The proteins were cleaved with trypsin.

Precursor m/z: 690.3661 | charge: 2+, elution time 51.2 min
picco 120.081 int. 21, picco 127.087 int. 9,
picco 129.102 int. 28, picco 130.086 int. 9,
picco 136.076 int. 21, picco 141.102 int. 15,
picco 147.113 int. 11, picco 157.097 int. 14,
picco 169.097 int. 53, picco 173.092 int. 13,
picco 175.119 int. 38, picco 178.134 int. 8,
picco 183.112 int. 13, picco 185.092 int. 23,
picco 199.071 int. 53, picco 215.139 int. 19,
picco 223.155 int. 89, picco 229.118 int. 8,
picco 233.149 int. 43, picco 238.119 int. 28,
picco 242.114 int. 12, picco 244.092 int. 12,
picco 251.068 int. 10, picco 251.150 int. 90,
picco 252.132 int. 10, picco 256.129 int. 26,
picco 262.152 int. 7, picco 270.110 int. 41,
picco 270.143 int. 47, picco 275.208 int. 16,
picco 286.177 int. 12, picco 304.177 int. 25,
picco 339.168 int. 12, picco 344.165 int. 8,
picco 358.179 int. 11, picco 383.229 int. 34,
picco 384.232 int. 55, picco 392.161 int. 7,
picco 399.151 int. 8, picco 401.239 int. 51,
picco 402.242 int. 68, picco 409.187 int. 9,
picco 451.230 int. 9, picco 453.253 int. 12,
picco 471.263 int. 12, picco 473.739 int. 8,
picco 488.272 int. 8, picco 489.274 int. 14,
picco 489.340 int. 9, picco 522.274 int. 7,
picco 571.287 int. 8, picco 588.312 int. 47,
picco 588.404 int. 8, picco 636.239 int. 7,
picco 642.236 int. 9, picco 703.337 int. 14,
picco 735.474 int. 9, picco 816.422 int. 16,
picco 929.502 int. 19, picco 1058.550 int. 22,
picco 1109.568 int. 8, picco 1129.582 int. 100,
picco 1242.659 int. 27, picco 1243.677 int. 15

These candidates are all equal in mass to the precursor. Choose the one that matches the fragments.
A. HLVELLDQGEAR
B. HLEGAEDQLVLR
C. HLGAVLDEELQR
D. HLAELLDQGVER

HLAELLDQGVER, candidate D. How many b and y ions does each candidate match? 4 for A, 4 for B, 4 for C and 10 for D.

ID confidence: secure
Assignments:
175.119 → y1
223.155 → a2
251.150 → b2
304.177 → b3-H2O
451.230 → b4
571.287 → y5-NH3
588.312 → y5
703.337 → y6
816.422 → y7
929.502 → y8
1058.550 → y9
1129.582 → y10
1242.659 → y11